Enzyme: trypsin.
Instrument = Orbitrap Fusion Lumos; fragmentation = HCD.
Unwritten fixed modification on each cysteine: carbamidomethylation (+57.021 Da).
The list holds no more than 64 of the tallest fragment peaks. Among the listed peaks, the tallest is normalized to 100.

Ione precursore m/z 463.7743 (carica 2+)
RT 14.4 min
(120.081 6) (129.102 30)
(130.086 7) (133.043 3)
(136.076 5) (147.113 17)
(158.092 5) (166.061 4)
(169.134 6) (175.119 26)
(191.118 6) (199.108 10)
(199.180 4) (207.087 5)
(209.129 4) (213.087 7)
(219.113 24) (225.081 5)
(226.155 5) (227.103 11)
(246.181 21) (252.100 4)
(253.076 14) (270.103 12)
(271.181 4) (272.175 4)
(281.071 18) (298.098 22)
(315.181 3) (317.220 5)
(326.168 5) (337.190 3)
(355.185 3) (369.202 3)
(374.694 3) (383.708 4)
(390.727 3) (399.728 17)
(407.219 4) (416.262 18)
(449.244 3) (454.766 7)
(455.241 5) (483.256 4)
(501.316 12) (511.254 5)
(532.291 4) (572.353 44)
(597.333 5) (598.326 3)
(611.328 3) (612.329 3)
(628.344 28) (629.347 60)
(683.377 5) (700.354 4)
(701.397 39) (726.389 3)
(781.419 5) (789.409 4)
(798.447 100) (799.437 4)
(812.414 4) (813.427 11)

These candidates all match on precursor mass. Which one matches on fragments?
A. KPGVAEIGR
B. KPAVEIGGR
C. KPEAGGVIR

C; KPEAGGVIR.

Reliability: 0.99
Fragment matches: 158.092 -> y1-NH3+; 175.119 -> y1+; 209.129 -> b2-NH3+; 226.155 -> b2+; 337.190 -> b3-H2O+; 399.728 -> y8++; 454.766 -> prec-H2O++; 483.256 -> b5+; 501.316 -> y5+; 511.254 -> internal PEAGGV; 572.353 -> y6+; 701.397 -> y7+; 781.419 -> y8-NH3+; 798.447 -> y8+